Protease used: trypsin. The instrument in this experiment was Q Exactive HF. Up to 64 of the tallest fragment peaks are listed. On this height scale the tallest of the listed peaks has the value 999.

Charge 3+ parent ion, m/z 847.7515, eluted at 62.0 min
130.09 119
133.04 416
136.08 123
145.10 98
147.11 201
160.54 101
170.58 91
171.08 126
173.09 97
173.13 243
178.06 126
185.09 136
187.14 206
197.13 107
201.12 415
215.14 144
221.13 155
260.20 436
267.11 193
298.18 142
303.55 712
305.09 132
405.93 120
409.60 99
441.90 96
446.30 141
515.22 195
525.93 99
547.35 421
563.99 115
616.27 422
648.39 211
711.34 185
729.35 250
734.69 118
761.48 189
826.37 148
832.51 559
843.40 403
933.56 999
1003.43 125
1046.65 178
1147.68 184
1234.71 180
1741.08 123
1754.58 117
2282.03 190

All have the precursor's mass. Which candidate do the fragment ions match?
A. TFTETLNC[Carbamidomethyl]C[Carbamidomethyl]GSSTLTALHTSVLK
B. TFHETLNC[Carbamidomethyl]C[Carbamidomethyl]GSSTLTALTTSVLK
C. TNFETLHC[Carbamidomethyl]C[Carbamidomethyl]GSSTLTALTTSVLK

B
Looking at matched b and y ions, we get 5 for A, 17 for B and 14 for C.

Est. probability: 0.99
Peaks accounted for:
147.11: y1
260.20: y2
446.30: y4
547.35: y5
648.39: y6
761.48: y7
832.51: y8
933.56: y9
1046.65: y10
1147.68: y11
1234.71: y12
515.22: b4
616.27: b5
729.35: b6
843.40: b7
1003.43: b8
2282.03: b21
130.09: y1-17
215.14: y4-17(2+)
711.34: b6-18
826.37: b7-17
221.13: a2
145.10: internal TA-28
173.09: internal TA
267.11: internal HE
305.09: internal C[Carbamidomethyl]GS
133.04: imm. C(cam)